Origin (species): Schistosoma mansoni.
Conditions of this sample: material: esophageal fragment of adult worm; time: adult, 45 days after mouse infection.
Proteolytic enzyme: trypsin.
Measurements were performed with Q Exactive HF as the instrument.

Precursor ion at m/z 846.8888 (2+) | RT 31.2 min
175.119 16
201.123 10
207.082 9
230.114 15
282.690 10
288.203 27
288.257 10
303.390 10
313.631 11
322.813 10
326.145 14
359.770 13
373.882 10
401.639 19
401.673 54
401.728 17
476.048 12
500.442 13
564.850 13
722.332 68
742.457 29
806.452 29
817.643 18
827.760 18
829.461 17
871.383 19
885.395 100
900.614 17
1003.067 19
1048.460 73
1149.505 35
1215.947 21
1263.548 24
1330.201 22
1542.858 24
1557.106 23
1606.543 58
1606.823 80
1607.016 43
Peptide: LSTQNTYYSSNDATK [90%]
PTMs: none; Formula: C71H109N19O29; Calculated mass: 1691.7639 Da; Mass error: -0.5 ppm; Bonds covered: 6 of 14; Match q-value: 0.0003; Stretches of unproven order: L1-S2, T3-Q4, S9-K15
Fragment assignments:
175.119 16 n/a
201.123 10 b2
207.082 9 n/a
230.114 15 n/a
282.690 10 n/a
288.203 27 n/a
288.257 10 n/a
303.390 10 n/a
313.631 11 n/a
322.813 10 n/a
326.145 14 n/a
359.770 13 n/a
373.882 10 n/a
401.639 19 n/a
401.673 54 n/a
401.728 17 n/a
476.048 12 n/a
500.442 13 n/a
564.850 13 n/a
722.332 68 y7
742.457 29 n/a
806.452 29 n/a
817.643 18 n/a
827.760 18 n/a
829.461 17 n/a
871.383 19 n/a
885.395 100 y8
900.614 17 n/a
1003.067 19 n/a
1048.460 73 y9
1149.505 35 y10
1215.947 21 n/a
1263.548 24 y11
1330.201 22 n/a
1542.858 24 n/a
1557.106 23 n/a
1606.543 58 n/a
1606.823 80 n/a
1607.016 43 n/a